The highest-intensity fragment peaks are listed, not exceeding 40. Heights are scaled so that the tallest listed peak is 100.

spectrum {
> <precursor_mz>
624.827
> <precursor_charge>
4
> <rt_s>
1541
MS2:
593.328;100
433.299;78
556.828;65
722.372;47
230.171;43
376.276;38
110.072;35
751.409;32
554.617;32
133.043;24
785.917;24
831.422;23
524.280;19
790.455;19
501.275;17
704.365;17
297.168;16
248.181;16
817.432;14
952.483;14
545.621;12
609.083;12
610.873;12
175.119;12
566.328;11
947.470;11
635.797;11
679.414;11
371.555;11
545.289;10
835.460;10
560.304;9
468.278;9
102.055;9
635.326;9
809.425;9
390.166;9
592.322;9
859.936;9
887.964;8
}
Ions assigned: 376.276 -> y1 +K[+229.1629], 433.299 -> y2 +G, 593.328 -> y3 +C[+57.0215], 297.168 -> y3++, 722.372 -> y4 +E, 835.460 -> y5 +L, 468.278 -> b2 +[+229.1629]-TH, 556.828 -> b6++, 371.555 -> b6+++, 751.409 -> b9++ +PYE, 501.275 -> b9+++, 831.422 -> b10++ +C[+57.0215], 554.617 -> b10+++, 887.964 -> b11++ +L, 952.483 -> b12++ +E, 635.326 -> b12+++, 704.365 -> y4-H2O, 390.166 -> internal-PYE, 102.055 -> E immonium, 110.072 -> H immonium, 133.043 -> C(cam) immonium, 230.171 -> tag ion
Sequence: [+229.1629]-THTGEK[+229.1629]PYEC[+57.0215]LEC[+57.0215]GK[+229.1629]
ID confidence: 50%
Other possibilities: [+229.1629]-THTGEK[+229.1629]PYEC[+57.0215]IEC[+57.0215]GK[+229.1629] (50%)
Observed mass: 2495.279 Da

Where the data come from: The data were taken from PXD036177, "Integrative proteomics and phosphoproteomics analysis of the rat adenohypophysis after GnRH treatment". Sample origin: Rattus norvegicus. Recorded for this sample: material: adenohypophysis; multiplexed conditions: negative control and GnRH (gonadorelin) treated. Proteolysis: trypsin. Precursors were fragmented using HCD; instrument: Q Exactive HF.